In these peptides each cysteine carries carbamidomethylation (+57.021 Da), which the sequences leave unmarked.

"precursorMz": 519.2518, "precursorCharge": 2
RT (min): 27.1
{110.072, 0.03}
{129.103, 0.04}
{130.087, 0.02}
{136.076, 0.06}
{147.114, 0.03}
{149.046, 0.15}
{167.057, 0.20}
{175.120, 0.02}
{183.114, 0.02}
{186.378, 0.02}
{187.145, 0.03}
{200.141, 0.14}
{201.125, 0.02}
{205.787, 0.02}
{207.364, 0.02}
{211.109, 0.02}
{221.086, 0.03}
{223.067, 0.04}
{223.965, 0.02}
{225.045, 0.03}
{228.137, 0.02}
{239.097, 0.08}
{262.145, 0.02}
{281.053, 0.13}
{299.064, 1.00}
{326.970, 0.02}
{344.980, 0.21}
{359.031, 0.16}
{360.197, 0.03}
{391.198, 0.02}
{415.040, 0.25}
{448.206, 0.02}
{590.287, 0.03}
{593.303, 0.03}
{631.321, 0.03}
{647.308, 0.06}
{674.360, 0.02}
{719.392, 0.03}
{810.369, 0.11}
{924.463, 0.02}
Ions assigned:
147.114	y1
262.145	y2
448.206	y4
810.369	y8
228.137	b2
391.198	b3
590.287	b6
647.308	b7
129.103	y1-18
130.087	y1-17
211.109	b2-17
200.141	a2
136.076	Y immonium
Proposed sequence: NLYGAAGEDK
Match confidence: very strong, 99%
Other candidates: none close
PTMs: none
Formula: C44H68N12O17
Precursor error: +6.3 ppm
Bond coverage: 6 of 9
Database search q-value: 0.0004
Observed mass: 1036.489 Da
Residues whose order the peaks leave open: N1-L2, G4-A6

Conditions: Cleavage enzyme: trypsin. These are HCD spectra acquired on Orbitrap Fusion Lumos.